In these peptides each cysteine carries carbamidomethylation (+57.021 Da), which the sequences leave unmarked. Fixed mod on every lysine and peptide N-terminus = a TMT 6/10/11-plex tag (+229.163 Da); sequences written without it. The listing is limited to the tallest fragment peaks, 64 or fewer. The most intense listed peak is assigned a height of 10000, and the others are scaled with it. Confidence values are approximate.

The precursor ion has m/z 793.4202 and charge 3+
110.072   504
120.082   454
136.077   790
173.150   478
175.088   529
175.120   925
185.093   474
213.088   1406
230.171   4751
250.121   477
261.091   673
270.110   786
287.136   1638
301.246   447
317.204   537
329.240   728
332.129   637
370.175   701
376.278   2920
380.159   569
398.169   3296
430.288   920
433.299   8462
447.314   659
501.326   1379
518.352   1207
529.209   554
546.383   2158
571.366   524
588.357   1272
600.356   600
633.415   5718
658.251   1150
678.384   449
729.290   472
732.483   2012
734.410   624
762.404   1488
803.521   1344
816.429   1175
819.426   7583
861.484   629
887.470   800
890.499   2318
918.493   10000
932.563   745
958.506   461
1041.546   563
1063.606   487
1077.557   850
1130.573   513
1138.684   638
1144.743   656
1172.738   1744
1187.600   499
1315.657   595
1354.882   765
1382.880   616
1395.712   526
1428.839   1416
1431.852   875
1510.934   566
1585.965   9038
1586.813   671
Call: ELGATDAATEISEGSGLSVSVR 90%
Elemental formula: C96[13C]4H169N26[15N]O39
Calculated monoisotopic mass: 2377.2176 Da
Precursor error: +8.9 ppm
Bond coverage: 7 of 21
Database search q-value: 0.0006
Protein match: Metalloprotease PmbA (pmbA, Q0K887)
Taxon: Cupriavidus necator
Precursor neutral mass: 2377.239 Da
Residues whose order the peaks leave open: E1-A4, T5-D6, T9-I11, S12-E13, G14-V21
Ions assigned: whole tag = 230.171 | a3 = 501.326 | b6 = 816.429 | y1 = 175.120 | y11 = 1077.557 | b7 = 887.470 | y9 = 861.484 | b4 = 600.356 | b9-H2O = 1041.546 | b8 = 958.506

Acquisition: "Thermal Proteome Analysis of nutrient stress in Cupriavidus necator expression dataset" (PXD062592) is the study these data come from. Organism: Cupriavidus necator H16. Recorded for this sample: strain: H16; material: cells. Protease for the digest: trypsin. Acquisition was done on Q Exactive. Fragment m/z values are singly charged equivalents where a charge could be assigned, and as recorded otherwise.